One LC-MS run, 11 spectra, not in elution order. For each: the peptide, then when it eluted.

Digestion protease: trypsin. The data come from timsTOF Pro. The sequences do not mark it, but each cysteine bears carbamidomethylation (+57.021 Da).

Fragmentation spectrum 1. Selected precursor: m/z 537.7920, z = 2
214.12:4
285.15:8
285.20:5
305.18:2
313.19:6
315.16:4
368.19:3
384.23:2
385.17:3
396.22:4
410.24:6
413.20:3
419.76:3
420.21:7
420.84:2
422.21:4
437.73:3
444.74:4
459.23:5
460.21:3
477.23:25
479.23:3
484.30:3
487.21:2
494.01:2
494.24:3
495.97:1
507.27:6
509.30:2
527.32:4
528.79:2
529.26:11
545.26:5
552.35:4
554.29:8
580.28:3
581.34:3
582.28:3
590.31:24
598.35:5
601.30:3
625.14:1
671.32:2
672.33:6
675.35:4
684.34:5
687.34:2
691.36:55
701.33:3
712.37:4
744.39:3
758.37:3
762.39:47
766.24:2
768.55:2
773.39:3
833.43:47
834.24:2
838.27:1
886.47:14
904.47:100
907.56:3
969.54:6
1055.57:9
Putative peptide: AVAAATLGDASK
Chance of being right: 99%
Interpreted peaks: {"904.47": "y10", "691.36": "y7", "762.39": "y8", "833.43": "y9", "477.23": "y5", "590.31": "y6", "886.47": "y10-H2O", "420.21": "y4", "313.19": "b4", "459.23": "y5-H2O", "598.35": "b7", "315.16": "AAAT internal", "744.39": "y8-H2O", "305.18": "y3", "384.23": "b5", "528.79": "precursor-H2O^2+"}
Eluted at 20.3 min

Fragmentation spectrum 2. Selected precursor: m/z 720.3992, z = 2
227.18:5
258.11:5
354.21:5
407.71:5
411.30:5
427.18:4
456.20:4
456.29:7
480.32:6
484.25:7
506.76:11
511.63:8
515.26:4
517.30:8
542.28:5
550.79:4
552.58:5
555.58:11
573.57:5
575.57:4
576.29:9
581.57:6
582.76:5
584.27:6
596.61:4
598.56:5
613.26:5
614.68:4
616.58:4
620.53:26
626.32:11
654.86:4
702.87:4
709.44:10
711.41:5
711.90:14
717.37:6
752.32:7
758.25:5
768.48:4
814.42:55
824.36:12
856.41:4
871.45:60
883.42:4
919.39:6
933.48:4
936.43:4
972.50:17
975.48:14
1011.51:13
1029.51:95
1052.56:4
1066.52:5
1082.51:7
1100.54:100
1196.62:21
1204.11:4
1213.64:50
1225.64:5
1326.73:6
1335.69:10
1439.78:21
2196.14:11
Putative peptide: LIIAGTGPAEEQLK
Chance of being right: 99%
Interpreted peaks: {"1100.54": "y11", "1029.51": "y10", "871.45": "y8", "814.42": "y7", "1213.64": "y12", "1196.62": "y12-NH3", "972.50": "y9", "711.90": "precursor-NH3^2+", "1011.51": "y10-H2O", "517.30": "y4", "1326.73": "y13", "717.37": "y6", "542.28": "y11-NH3^2+", "407.71": "y7^2+", "411.30": "b4", "258.11": "EQ internal", "711.41": "precursor-H2O^2+", "227.18": "b2", "550.79": "y11^2+", "515.26": "y10^2+", "427.18": "PAEE internal", "1052.56": "b11", "654.86": "y13-H2O^2+"}
Eluted at 49.9 min

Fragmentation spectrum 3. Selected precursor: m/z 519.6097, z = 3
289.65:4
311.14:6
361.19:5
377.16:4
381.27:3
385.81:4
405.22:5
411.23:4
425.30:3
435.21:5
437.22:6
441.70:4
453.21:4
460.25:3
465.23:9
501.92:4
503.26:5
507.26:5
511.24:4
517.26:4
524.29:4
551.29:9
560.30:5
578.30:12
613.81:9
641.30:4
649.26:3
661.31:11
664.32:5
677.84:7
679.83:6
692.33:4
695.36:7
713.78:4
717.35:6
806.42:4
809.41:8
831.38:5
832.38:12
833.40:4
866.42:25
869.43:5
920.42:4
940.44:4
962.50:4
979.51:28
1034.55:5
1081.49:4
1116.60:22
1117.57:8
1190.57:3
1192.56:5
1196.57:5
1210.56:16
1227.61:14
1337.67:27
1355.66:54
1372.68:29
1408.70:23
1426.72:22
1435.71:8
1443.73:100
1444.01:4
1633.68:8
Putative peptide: IAQQHLGNGNLYTK
Chance of being right: 99%
Interpreted peaks: {"1443.73": "y13", "1355.66": "y12-NH3", "1372.68": "y12", "979.51": "y9", "866.42": "y8", "1116.60": "y10", "1426.72": "y13-NH3", "1227.61": "y11-NH3", "578.30": "b5", "613.81": "y11-H2O^2+", "809.41": "y7", "677.84": "y12-H2O^2+", "695.36": "y6", "507.26": "QQHL internal", "405.22": "y7^2+", "560.30": "b5-H2O", "962.50": "y9-NH3", "411.23": "y3", "289.65": "b5^2+", "517.26": "b10^2+", "460.25": "b9^2+"}
Eluted at 22.2 min

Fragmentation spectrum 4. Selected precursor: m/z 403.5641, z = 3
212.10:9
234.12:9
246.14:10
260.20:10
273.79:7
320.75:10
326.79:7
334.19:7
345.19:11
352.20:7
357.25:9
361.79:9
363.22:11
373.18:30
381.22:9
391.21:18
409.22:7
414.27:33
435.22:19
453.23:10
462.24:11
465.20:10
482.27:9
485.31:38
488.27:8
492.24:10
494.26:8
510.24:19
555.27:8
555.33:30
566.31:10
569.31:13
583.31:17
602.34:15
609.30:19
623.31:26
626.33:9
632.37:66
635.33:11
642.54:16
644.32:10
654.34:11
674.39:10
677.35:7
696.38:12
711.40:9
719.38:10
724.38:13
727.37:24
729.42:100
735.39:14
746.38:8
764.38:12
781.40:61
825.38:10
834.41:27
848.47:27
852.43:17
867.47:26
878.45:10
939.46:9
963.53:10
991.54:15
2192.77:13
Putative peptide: AGTLHPFAGPIK
Chance of being right: 99%
Interpreted peaks: {"729.42": "y7", "632.37": "y6", "485.31": "y5", "414.27": "y4", "834.41": "b9-H2O", "852.43": "b9", "724.38": "b7", "569.31": "y11^2+", "462.24": "b5-H2O", "260.20": "y2", "357.25": "y3", "212.10": "b3-H2O"}
Eluted at 34.0 min

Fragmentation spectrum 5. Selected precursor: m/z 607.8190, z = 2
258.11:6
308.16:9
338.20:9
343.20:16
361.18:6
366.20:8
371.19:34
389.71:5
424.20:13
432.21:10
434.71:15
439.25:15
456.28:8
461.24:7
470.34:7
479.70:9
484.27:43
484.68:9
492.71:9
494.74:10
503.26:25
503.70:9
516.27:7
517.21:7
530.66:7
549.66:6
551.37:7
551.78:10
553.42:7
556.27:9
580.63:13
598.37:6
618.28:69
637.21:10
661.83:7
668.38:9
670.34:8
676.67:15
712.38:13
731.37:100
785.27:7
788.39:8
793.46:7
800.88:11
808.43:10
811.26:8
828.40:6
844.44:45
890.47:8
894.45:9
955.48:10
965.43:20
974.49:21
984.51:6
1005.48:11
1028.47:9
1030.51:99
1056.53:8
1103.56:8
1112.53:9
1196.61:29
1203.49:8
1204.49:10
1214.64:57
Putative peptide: LAGEILDAAEGR
Chance of being right: 99%
Interpreted peaks: {"731.37": "y7", "1030.51": "y10", "618.28": "y6", "844.44": "y8", "484.27": "b5", "371.19": "b4", "503.26": "y5", "712.38": "b7", "432.21": "y4", "955.48": "y9-H2O", "456.28": "a5", "361.18": "y3"}
Eluted at 48.6 min

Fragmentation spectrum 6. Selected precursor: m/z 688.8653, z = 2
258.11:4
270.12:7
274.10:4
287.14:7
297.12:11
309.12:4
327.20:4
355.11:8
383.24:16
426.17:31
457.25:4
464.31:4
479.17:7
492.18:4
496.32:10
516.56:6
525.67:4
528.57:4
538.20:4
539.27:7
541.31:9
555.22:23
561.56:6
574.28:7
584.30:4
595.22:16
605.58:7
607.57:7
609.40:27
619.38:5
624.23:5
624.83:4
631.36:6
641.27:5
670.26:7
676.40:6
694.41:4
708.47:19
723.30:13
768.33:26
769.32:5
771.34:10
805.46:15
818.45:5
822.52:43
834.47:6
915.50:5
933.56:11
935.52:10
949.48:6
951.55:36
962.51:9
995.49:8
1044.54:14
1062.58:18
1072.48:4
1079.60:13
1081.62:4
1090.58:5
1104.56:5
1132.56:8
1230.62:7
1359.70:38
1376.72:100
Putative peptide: (pyro)-QWQENVLIHVK
Chance of being right: 99%
Interpreted peaks: {"1376.72": "precursor", "822.52": "y7", "951.55": "y8", "426.17": "b3", "609.40": "y5", "768.33": "b6", "555.22": "b4", "708.47": "y6", "1062.58": "y9-NH3", "383.24": "y3", "1079.60": "y9", "933.56": "y8-H2O", "496.32": "y4", "1230.62": "b10", "270.12": "a2", "538.20": "b4-NH3", "624.83": "y10-NH3^2+"}
Eluted at 65.9 min

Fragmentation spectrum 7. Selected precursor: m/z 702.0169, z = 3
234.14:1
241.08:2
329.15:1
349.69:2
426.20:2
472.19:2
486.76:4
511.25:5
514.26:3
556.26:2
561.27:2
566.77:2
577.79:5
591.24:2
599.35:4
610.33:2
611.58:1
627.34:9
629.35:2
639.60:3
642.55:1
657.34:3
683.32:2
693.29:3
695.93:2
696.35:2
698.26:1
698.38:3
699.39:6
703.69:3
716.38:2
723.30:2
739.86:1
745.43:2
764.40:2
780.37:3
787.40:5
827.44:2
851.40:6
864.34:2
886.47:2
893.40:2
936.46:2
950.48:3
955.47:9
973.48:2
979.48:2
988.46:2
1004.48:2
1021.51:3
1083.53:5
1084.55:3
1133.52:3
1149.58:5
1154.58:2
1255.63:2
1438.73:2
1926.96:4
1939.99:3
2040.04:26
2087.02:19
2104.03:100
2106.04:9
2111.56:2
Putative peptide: RDLELAQEQAVANM(ox)RESK
Chance of being right: 99%
Interpreted peaks: {"2104.03": "precursor", "955.47": "b8", "627.34": "b5", "851.40": "y7", "787.40": "y14-NH3^2+", "1149.58": "y10", "1083.53": "b9", "511.25": "y9^2+", "577.79": "b10^2+", "599.35": "a5", "780.37": "y6", "1021.51": "y9", "950.48": "y8", "698.38": "b6", "514.26": "b4", "886.47": "y8-CH4SO", "696.35": "precursor-NH3^3+", "1154.58": "b10", "1004.48": "y9-NH3", "979.48": "b17^2+", "1438.73": "b13", "349.69": "b6^2+", "610.33": "b5-NH3", "566.77": "y10-NH3^2+", "234.14": "y2", "329.15": "AQE internal"}
Eluted at 27.0 min

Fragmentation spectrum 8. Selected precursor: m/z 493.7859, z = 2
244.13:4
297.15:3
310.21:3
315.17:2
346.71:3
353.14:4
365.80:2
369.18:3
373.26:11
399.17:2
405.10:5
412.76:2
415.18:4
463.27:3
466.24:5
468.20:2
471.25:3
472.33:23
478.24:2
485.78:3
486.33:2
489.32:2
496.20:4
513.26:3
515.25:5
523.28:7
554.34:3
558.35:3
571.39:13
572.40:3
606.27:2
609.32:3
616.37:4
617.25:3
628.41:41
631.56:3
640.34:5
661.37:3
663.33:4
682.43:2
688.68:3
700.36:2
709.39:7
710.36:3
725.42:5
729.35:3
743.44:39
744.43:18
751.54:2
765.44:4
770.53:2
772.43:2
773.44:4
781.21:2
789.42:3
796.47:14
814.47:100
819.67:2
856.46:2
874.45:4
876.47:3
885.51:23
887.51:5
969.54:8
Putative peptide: TAADGVVVVR
Chance of being right: 99%
Interpreted peaks: {"814.47": "y8", "628.41": "y6", "743.44": "y7", "885.51": "y9", "472.33": "y4", "796.47": "y8-H2O", "571.39": "y5", "373.26": "y3", "515.25": "b6", "725.42": "y7-H2O", "244.13": "b3"}
Eluted at 27.2 min

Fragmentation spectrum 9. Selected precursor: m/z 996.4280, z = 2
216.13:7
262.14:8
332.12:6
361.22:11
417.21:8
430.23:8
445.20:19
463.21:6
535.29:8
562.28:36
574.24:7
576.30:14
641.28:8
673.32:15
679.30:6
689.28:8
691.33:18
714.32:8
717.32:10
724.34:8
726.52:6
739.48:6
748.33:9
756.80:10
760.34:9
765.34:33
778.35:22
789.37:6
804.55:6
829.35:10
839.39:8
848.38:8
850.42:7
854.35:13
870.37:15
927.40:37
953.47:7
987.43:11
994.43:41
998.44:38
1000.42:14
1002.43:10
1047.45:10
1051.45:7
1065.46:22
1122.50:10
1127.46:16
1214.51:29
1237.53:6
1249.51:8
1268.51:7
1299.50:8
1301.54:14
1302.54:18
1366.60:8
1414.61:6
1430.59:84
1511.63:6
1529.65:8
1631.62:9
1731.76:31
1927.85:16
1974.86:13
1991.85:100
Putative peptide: DFSLVESSEAGM(ox)M(ox)SQVSR
Chance of being right: 99%
Interpreted peaks: {"1991.85": "precursor", "1430.59": "y13", "994.43": "b9", "998.44": "y9", "927.40": "y8", "562.28": "b5", "765.34": "y14^2+", "1214.51": "y11", "1065.46": "b10", "778.35": "b7", "445.20": "b4-H2O", "691.33": "b6", "1302.54": "y12 13C", "1127.46": "y10", "673.32": "b6-H2O", "870.37": "y7", "1301.54": "y12", "576.30": "y5", "987.43": "precursor-H2O^2+", "361.22": "y3", "1047.45": "b10-H2O", "1122.50": "b11", "1631.62": "b15", "760.34": "b7-H2O", "1529.65": "y14", "1511.63": "y14-H2O", "463.21": "b4", "332.12": "b3-H2O"}
Eluted at 51.3 min

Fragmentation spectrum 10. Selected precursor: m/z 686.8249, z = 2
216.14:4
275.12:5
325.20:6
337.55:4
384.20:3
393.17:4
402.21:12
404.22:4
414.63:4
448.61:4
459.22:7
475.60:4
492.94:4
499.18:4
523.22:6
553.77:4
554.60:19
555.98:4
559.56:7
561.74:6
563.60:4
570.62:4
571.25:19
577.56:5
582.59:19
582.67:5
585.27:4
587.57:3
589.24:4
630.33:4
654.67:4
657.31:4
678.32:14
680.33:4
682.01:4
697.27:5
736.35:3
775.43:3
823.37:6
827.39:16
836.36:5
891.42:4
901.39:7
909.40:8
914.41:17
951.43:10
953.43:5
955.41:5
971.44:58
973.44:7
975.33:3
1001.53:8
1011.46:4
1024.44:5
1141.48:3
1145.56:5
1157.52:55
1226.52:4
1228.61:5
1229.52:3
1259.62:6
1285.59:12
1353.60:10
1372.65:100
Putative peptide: SKWGSFEEFQK
Chance of being right: 99%
Interpreted peaks: {"1372.65": "precursor", "971.44": "y8", "1157.52": "y9", "914.41": "y7", "827.39": "y6", "678.32": "precursor-NH3^2+", "402.21": "b3", "1285.59": "y10", "951.43": "b8", "953.43": "y8-H2O", "680.33": "y5", "384.20": "b3-H2O"}
Eluted at 40.1 min

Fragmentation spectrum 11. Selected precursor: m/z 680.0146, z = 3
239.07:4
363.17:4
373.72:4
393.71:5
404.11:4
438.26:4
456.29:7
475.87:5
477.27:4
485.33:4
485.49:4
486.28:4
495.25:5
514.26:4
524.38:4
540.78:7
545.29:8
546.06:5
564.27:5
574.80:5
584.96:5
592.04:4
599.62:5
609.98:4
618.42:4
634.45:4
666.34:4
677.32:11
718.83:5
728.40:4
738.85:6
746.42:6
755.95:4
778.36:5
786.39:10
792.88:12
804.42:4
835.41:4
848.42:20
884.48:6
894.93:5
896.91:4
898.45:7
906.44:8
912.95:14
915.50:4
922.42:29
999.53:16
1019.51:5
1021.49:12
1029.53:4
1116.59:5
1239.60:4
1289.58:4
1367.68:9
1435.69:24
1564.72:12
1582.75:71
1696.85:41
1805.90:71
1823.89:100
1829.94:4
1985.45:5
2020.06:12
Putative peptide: TIQLFGRNSVSGTYGYFK
Chance of being right: 99%
Interpreted peaks: {"1823.89": "y16", "1582.75": "y14", "1805.90": "y16-H2O", "922.42": "y8", "1435.69": "y13", "848.42": "y15^2+", "999.53": "b9-H2O", "1564.72": "y14-H2O", "1021.49": "y9", "677.32": "y5", "456.29": "b4", "1019.51": "precursor^2+", "778.36": "y6", "1116.59": "b10", "514.26": "y4"}
Eluted at 65.7 min